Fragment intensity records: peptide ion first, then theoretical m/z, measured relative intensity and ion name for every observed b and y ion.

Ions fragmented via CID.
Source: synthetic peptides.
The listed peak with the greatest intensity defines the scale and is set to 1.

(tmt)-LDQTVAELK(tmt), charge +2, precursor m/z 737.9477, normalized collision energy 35
343.254[0.16] "b1"|345.223[0.02] "y4 2+"|
376.276[0.57] "y1"|445.281[0.01] "y6 2+"|
458.281[0.98] "b2"|489.360[0.49] "y2"|
566.824[0.34] "y8 2+"|586.340[0.25] "b3"|
618.402[0.19] "y3"|687.387[1.00] "b4"|
689.440[0.55] "y4"|786.456[0.22] "b5"|
788.508[0.25] "y5"|857.493[0.15] "b6"|
889.556[0.27] "y6"|986.536[0.56] "b7"|
1017.614[0.69] "y7"|1099.620[0.41] "b8"|
1132.641[0.32] "y8"

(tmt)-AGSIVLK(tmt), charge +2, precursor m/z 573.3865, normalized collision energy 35
301.207[0.36] "b1"|358.229[0.22] "b2"|
376.276[1.00] "y1"|445.261[0.70] "b3"|
489.360[0.95] "y2"|558.345[0.90] "b4"|
588.428[0.90] "y3"|657.413[0.94] "b5"|
701.512[0.44] "y4"|770.497[0.63] "b6"|
788.544[0.43] "y5"|845.566[0.75] "y6"

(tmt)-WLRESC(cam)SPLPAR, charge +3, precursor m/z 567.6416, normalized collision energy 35
175.119[0.10] "y1"|343.209[0.23] "y3"|
407.742[0.06] "b4 2+"|416.250[0.06] "b1"|
451.258[0.06] "b5 2+"|456.293[0.03] "y4"|
529.334[0.16] "b2"|531.274[0.19] "b6 2+"|
553.346[0.71] "y5"|574.790[0.06] "b7 2+"|
623.316[0.10] "b8 2+"|640.378[0.16] "y6"|
643.338[0.10] "y11 2+"|679.858[1.00] "b9 2+"|
728.384[0.19] "b10 2+"|763.903[0.42] "b11 2+"|
800.408[0.06] "y7"|887.440[0.06] "y8"|
1016.483[0.06] "y9"

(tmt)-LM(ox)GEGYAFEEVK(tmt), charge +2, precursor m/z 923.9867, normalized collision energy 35
343.254[0.29] "b1"|376.276[0.69] "y1"|
475.344[0.67] "y2"|476.271[0.11] "y6 2+"|
490.290[0.15] "b2"|547.311[0.03] "b3"|
586.313[0.10] "y8 2+"|604.387[0.62] "y3"|
650.835[0.01] "y9 2+"|676.354[0.45] "b4"|
679.346[0.02] "y10 2+"|733.429[0.43] "y4"|
752.863[0.08] "y11 2+"|880.498[0.53] "y5"|
896.439[0.32] "b6"|951.535[0.55] "y6"|
967.476[0.32] "b7"|1114.598[0.41] "y7"|
1171.620[1.00] "y8"|1243.587[0.37] "b9"|
1300.662[0.09] "y9"|1357.684[0.35] "y10"|
1372.629[0.43] "b10"|1471.698[0.35] "b11"|
1504.719[0.20] "y11"

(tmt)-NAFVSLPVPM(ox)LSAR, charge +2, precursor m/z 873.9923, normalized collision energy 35
333.188[0.03] "y3"|344.213[0.33] "b1"|
415.250[0.54] "b2"|443.744[0.01] "y8 2+"|
446.272[0.06] "y4"|562.319[1.00] "b3"|
661.387[0.97] "b4"|666.871[0.06] "y12 2+"|
690.360[0.33] "y6"|702.389[0.09] "y13 2+"|
748.419[0.82] "b5"|789.429[0.04] "y7"|
861.503[0.63] "b6"|886.482[0.67] "y8"|
958.556[0.10] "b7"|999.566[0.18] "y9"|
1057.624[0.88] "b8"|1086.598[0.61] "y10"|
1185.666[0.34] "y11"|1301.713[0.01] "b10"|
1332.734[0.27] "y12"|1403.771[0.13] "y13"|
1414.797[0.01] "b11"|1572.866[0.04] "b13"

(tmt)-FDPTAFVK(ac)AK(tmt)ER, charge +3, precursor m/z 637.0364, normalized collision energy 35
377.239[0.02] "b1"|451.785[0.01] "y5 2+"|
492.266[0.40] "b2"|501.319[0.01] "y6 2+"|
574.853[0.02] "y7 2+"|610.372[0.03] "y8 2+"|
661.419[0.02] "y3"|690.366[0.02] "b4"|
709.422[1.00] "y10 2+"|732.457[0.03] "y4"|
761.403[0.06] "b5"|766.935[0.04] "y11 2+"|
803.474[0.04] "b10 2+"|867.995[0.22] "b11 2+"|
902.562[0.04] "y5"|908.472[0.04] "b6"|
1001.630[0.02] "y6"|1007.540[0.02] "b7"|
1148.699[0.01] "y7"

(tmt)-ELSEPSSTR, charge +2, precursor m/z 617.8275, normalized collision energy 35
175.119[0.01] "y1"|276.167[0.01] "y2"|
359.213[0.18] "b1"|363.199[0.01] "y3"|
472.297[0.12] "b2"|547.283[1.00] "y5"|
559.329[0.12] "b3"|676.326[0.04] "y6"|
688.371[0.90] "b4"|763.358[0.13] "y7"|
785.424[0.02] "b5"|872.456[0.10] "b6"|
876.442[0.21] "y8"|959.488[0.05] "b7"|
1060.536[0.07] "b8"